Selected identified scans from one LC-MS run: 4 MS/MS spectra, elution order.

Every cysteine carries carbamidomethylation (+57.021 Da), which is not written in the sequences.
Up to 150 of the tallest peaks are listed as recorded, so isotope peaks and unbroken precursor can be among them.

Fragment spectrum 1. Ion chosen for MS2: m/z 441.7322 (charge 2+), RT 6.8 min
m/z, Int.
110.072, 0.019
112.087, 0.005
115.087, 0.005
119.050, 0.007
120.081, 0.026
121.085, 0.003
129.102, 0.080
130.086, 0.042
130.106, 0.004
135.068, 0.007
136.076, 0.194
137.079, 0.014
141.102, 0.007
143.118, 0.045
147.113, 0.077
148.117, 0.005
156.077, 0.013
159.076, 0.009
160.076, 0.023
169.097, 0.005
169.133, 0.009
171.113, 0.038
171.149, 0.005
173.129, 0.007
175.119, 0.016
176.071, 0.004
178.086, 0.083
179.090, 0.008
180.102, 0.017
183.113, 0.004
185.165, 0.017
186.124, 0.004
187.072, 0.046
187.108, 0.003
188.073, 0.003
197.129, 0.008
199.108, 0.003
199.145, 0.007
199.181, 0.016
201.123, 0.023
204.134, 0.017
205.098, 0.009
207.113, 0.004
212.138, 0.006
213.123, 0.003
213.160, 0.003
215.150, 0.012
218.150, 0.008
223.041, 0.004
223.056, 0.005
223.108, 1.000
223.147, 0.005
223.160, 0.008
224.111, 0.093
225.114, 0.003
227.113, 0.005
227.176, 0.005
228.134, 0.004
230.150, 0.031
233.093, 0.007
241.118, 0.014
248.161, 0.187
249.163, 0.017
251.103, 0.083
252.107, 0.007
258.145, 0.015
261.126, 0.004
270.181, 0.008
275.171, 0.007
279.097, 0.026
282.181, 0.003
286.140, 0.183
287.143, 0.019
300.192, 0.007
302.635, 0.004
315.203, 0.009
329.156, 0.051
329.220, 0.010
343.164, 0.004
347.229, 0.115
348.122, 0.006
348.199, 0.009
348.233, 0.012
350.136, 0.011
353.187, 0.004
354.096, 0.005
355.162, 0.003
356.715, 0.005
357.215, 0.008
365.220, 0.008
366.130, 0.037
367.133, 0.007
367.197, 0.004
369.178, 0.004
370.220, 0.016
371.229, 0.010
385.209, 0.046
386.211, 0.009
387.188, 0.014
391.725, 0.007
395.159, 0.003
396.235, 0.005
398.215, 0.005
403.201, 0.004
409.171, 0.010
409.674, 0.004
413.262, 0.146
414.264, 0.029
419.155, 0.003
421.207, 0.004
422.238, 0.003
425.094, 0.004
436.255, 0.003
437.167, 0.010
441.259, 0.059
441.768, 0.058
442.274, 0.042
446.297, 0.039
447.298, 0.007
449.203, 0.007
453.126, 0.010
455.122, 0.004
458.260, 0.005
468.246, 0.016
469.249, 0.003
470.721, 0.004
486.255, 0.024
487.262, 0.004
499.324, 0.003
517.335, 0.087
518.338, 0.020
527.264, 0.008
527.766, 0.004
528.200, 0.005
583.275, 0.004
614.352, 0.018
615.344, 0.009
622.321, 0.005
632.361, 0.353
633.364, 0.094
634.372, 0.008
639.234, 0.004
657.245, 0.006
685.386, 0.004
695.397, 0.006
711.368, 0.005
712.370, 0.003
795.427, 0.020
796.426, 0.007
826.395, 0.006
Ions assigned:
147.11	y1
248.16	y2
347.23	y3
446.30	y4
517.34	y5
632.36	y6
795.43	y7
398.22	y7^2
251.10	b2
366.13	b3
437.17	b4
129.10	y1-H2O
130.09	y1-NH3
230.15	y2-H2O
329.22	y3-H2O
499.32	y5-H2O
614.35	y6-H2O
233.09	b2-H2O
348.12	b3-H2O
419.16	b4-H2O
223.11	a2
409.17	a4
143.12	int AV-CO
159.08	int DA-CO
171.11	int AV
171.15	int VV-CO
173.13	int VT-CO
183.11	int VT-H2O
187.07	int DA
199.15	int VV
201.12	int VT
270.18	int AVV
279.10	int YD
282.18	int VVT-H2O
286.14	int DAV
300.19	int VVT
350.14	int YDA
371.23	int AVVT
385.21	int DAVV
449.20	int YDAV
136.08	Imm-Y
130.11	y1-H2O 13C
137.08	Imm-Y 13C
148.12	y1 13C
188.07	int DA 13C
224.11	a2 13C
225.11	a2 13C2
249.16	y2 13C
252.11	b2 13C
287.14	int DAV 13C
348.23	y3 13C
367.13	b3 13C
386.21	int DAVV 13C
447.30	y4 13C
518.34	y5 13C
633.36	y6 13C
634.37	y6 13C2
796.43	y7 13C
ID: SYDAVVTK
ID confidence: near certain
Elemental formula: C39H63N9O14 | Bonds covered: 7 of 7 | Organism: Brachypodium distachyon | Neutral mass: 881.450 Da

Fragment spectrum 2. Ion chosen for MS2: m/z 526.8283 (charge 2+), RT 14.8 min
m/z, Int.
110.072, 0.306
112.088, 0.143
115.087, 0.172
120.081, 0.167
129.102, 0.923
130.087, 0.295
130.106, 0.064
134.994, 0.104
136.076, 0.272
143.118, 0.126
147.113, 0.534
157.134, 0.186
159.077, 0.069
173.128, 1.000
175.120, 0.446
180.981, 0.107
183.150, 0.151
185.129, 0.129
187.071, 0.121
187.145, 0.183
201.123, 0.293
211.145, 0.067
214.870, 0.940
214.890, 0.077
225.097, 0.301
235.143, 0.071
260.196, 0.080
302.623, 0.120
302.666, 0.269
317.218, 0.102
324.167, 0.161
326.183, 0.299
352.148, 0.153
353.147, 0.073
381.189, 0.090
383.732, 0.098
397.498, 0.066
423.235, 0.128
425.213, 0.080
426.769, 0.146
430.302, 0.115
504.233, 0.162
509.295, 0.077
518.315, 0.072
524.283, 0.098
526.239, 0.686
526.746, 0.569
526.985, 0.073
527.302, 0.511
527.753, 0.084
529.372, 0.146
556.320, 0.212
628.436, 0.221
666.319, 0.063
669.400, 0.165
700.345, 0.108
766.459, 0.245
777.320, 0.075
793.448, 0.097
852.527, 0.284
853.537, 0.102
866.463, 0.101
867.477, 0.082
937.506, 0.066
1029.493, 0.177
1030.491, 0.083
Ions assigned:
147.11	y1
260.20	y2
317.22	y3
430.30	y4
529.37	y5
628.44	y6
852.53	y8
426.77	y8^2
201.12	b2
425.21	b4
524.28	b5
793.45	b8
129.10	y1-H2O
130.09	y1-NH3
173.13	a2
518.32	parent-NH3^2
324.17	int SHV
423.24	int SHVV
110.07	Imm-H
130.11	y1-H2O 13C
853.54	y8 13C
ID: SISHVVIGLK
ID confidence: near certain
Elemental formula: C48H85N13O13 | Bonds covered: 7 of 9 | Organism: Brachypodium distachyon | Neutral mass: 1051.642 Da

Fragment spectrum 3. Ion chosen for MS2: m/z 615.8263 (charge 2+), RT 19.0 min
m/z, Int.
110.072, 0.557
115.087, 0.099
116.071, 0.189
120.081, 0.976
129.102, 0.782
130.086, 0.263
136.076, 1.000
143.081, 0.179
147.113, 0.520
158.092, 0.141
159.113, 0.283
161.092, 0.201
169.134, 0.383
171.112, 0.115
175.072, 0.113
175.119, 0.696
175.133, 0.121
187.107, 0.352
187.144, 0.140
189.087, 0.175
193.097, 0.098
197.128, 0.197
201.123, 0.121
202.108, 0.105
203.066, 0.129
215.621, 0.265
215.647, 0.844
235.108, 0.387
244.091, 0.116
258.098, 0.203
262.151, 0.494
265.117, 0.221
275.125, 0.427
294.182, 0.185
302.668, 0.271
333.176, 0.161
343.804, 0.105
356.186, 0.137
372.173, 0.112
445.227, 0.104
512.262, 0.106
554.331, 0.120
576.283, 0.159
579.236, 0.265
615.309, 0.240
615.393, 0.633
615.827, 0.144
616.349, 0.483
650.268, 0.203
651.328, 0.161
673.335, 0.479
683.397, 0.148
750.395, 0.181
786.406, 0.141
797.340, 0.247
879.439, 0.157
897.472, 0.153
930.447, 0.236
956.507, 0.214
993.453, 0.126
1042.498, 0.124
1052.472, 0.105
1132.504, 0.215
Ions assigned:
147.11	y1
576.28	y6
673.34	y7
786.41	y8
956.51	y10
275.13	b2
445.23	b4
129.10	y1-H2O
130.09	y1-NH3
187.11	y2-NH3
356.19	b3-H2O
615.83	parent^2
110.07	Imm-H
ID: HHVALPPGSMGK
ID confidence: very likely
Elemental formula: C54H87N17O14S | Bonds covered: 5 of 11 | Neutral mass: 1229.638 Da

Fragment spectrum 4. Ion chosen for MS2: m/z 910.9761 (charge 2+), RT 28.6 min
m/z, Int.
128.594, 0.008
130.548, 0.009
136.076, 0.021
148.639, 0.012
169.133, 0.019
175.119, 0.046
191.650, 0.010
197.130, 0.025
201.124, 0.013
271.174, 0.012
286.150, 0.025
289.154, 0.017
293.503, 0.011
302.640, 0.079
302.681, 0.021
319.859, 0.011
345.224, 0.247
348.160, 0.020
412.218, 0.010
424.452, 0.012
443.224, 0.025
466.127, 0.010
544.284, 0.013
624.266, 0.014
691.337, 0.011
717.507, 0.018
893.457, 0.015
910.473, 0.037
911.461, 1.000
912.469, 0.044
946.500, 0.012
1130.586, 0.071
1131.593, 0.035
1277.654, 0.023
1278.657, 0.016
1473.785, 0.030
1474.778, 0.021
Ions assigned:
175.12	y1
946.50	y10
1130.59	y12
1277.65	y13
1473.79	y15
201.12	b2
348.16	b3
544.28	b5
691.34	b6
286.15	y3-NH3
1131.59	y12 13C
1278.66	y13 13C
1474.78	y15 13C
ID: SLM(+15.99)PVFPSPAAGSLFAGR
ID confidence: very likely
Elemental formula: C83H129N21O23S | Bonds covered: 6 of 17 | Organism: Brachypodium distachyon | Neutral mass: 1819.938 Da

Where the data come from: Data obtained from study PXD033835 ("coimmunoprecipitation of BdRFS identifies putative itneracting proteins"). Organism(s): Brachypodium distachyon. Recorded for this sample: material: leaf; health: healthy; extract: co-immunoprecipitation eluate, in-gel trypsin digest. Digestion: trypsin. Instrument used: Q Exactive HF. Fragmentation used: HCD.